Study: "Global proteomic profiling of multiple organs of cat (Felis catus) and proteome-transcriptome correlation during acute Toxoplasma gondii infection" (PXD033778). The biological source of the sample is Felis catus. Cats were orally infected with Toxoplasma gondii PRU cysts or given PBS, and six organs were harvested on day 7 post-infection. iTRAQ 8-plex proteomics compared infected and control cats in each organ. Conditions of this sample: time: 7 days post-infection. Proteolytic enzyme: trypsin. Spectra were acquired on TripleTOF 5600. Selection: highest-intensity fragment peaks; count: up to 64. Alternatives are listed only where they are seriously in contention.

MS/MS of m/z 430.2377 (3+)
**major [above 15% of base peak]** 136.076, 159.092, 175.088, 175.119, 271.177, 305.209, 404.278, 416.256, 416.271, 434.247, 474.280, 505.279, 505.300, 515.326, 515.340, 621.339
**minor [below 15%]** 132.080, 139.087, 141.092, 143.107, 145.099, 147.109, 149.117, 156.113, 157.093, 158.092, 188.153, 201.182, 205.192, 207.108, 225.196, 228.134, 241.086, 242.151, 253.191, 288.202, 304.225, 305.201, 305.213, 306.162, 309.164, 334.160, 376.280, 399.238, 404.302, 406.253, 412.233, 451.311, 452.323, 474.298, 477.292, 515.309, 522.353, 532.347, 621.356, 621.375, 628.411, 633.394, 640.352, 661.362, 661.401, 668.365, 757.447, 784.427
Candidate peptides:
#1 (+304.21)-EAYFWLR	0.99
PTMs: an iTRAQ 8-plex tag on the N-terminus; Monoisotopic mass: 1287.6919 Da; Mass error: -0.5 ppm; Bond coverage: 6 of 6; Taxon: Felis catus; Observed mass: 1287.691 Da; Residues the ladder does not order: none
Explained peaks: 136.08 = Imm-Y, 158.09 = y1-NH3, 159.09 = Imm-W, 175.12 = y1, 271.18 = y2-NH3, 288.20 = y2, 305.21 = whole tag, 406.25 = a1, 434.25 = b1, 474.28 = y3, 477.29 = a2, 505.30 = b2, 621.36 = y4, 640.35 = a3, 668.37 = b3, 784.43 = y5